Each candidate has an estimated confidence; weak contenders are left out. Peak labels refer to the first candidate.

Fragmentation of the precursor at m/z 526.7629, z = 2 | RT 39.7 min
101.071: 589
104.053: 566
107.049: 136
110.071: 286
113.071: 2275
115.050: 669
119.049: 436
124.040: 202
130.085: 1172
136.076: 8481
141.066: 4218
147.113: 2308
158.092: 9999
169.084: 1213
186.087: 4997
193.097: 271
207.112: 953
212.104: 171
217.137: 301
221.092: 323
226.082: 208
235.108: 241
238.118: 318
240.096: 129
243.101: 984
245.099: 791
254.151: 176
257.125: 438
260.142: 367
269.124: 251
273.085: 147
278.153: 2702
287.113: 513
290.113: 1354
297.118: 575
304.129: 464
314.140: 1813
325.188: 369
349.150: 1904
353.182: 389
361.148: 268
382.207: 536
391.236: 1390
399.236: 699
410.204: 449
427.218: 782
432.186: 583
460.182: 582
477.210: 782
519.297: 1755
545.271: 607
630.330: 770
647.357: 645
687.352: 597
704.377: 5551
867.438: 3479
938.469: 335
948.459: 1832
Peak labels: 147.113 [y1 +K]; 278.153 [y2 +M]; 391.236 [y3 +I]; 519.297 [y5 +GA]; 647.357 [y6 +Q]; 704.377 [y7 +G]; 867.438 [y8 +Y]; 938.469 [y9 +A]; 186.087 [b2 +NA]; 349.150 [b3 +Y]; 130.085 [y1-NH3]; 260.142 [y2-H2O]; 630.330 [y6-NH3]; 687.352 [y7-NH3]; 158.092 [a2]; 193.097 [YG-CO internal]; 207.112 [AY-CO internal]; 221.092 [YG internal]; 235.108 [AY internal]; 257.125 [QGA internal]; 101.071 [Q immonium]; 104.053 [M immonium]; 136.076 [Y immonium]
First choice: NAYGQGAIMK
Confidence in the match: very strong
Runners-up: none
Mods: none; Theoretical neutral mass: 1051.5121 Da; Precursor mass error: -0.8 ppm; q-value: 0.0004; Observed mass: 1051.511 Da; Order taken from the database: G6-A7

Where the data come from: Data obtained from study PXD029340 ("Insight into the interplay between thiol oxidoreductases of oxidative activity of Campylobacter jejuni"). In terms of species, the sample is from Campylobacter jejuni subsp. jejuni 81116. Proteins were cut into peptides with trypsin. Spectrometer: Q Exactive.